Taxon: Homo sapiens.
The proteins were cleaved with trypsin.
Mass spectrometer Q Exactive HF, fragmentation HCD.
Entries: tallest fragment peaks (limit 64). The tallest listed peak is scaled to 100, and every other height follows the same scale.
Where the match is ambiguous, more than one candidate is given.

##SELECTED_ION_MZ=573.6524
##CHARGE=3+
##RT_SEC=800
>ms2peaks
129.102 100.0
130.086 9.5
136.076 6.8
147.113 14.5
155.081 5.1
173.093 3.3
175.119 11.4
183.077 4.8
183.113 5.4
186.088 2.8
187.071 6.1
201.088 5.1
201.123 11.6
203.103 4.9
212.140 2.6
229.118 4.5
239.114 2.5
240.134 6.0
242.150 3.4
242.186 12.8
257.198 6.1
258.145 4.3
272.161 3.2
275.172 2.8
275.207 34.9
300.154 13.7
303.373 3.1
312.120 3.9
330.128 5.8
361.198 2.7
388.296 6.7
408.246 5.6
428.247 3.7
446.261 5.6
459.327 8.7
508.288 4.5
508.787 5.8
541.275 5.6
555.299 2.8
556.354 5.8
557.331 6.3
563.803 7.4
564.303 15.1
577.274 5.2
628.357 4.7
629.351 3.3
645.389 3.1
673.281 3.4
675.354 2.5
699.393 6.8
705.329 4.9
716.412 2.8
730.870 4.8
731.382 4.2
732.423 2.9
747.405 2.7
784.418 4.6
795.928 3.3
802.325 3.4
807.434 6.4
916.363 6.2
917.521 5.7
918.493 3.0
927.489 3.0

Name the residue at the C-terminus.
Lysine, symbol K.

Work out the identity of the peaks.
ion	m/z
y1	147.113
y2	275.172
y6	807.434
y11^2+	675.354
y13^2+	795.928
b2	242.186
b7	784.418
y1-H2O	129.102
y1-NH3	130.086
y2-NH3	258.145
y7-NH3	918.493
y12-NH3^2+	730.870
imm(Y)	136.076

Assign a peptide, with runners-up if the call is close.
KLQGEVEKYQQLQK
Estimated confidence: confident
Next best: nothing close

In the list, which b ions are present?
b2 and b7.